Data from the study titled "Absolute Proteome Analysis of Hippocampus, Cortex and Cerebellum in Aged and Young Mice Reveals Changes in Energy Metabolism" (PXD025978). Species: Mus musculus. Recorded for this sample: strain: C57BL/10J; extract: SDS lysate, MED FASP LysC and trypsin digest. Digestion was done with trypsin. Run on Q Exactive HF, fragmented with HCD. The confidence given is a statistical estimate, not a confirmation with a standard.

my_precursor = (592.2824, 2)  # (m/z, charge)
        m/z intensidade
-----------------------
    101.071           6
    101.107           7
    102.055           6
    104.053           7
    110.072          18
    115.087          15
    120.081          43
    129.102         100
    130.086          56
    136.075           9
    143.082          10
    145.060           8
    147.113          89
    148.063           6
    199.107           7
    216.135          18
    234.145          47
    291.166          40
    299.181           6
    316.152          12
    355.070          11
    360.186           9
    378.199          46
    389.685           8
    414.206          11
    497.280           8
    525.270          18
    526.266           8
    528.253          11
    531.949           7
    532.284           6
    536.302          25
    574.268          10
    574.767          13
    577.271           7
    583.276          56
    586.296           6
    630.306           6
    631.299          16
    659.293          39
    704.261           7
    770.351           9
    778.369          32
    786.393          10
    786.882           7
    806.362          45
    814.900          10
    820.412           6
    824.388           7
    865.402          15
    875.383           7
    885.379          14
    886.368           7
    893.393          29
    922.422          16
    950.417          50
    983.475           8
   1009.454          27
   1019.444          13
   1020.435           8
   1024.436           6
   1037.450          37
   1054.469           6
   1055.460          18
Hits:
- AARDNMFSGSK (99%)
PTMs: none | Bond coverage: 9 of 10 | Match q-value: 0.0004 | Specificity: one end was not made by the enzyme
Assignments:
m/z 101.107: immonium K
m/z 104.053: immonium M
m/z 115.087: a2+
m/z 120.081: immonium F
m/z 129.102: y1-H2O+
m/z 130.086: y1-NH3+
m/z 143.082: b2+
m/z 145.060: internal-SG
m/z 147.113: y1+
m/z 216.135: y2-H2O+
m/z 234.145: y2+
m/z 291.166: y3+
m/z 299.181: b3+
m/z 360.186: y4-H2O+
m/z 378.199: y4+
m/z 414.206: b4+
m/z 525.270: y5+
m/z 528.253: b5+
m/z 583.276: precursor-H2O++
m/z 631.299: a6+
m/z 659.293: b6+
m/z 770.351: y7+
m/z 778.369: a7+
m/z 806.362: b7+
m/z 865.402: a8+
m/z 875.383: b8-H2O+
m/z 885.379: y8+
m/z 893.393: b8+
m/z 922.422: a9+
m/z 950.417: b9+
m/z 1009.454: a10+
m/z 1019.444: b10-H2O+
m/z 1037.450: b10+